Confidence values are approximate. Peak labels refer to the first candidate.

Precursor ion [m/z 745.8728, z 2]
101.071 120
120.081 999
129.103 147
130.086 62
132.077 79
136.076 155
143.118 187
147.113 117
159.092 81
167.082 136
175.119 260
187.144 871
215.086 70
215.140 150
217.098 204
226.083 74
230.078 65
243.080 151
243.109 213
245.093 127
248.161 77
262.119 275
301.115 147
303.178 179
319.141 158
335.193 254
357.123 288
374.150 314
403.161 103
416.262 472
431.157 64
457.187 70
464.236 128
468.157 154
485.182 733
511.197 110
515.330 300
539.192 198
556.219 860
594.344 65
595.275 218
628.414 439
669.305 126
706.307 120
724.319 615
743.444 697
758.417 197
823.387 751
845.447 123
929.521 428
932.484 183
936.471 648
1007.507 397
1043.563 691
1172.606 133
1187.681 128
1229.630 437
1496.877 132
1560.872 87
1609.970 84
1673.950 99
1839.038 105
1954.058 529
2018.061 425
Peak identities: 175.119 y_1 +R, 303.178 y_2 +Q, 416.262 y_3 +L, 515.330 y_4 +V, 628.414 y_5 +L, 743.444 y_6 +D, 929.521 y_7 +W, 1043.563 y_8 +N, 1172.606 y_9 +E, 1229.630 y_10 +G, 262.119 b_2 +FN, 319.141 b_3 +G, 245.093 b_2-NH3, 431.157 b_4-NH3, 301.115 int. NGE, 101.071 imm. Q, 120.081 imm. F, 159.092 imm. W
Likeliest peptide: FNGENWDLVLQR [0.99]
Molecular formula: C67H99N19O20; Error: -0.2 ppm; Explained intensity: 35%; Protein: Flagellar attachment zone protein 1 conserved domain-containing protein (1F7.250, Q586D0); Observed mass: 1489.731 Da

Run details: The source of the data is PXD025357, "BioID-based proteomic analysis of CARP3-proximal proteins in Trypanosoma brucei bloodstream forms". The sample was taken from Trypanosoma brucei. The sample: material: cells; time: bloodstream form. Digested with trypsin. Spectra from Q Exactive. The peak lists were processed by MaxQuant, which moves fragments of known charge to their 1+ m/z.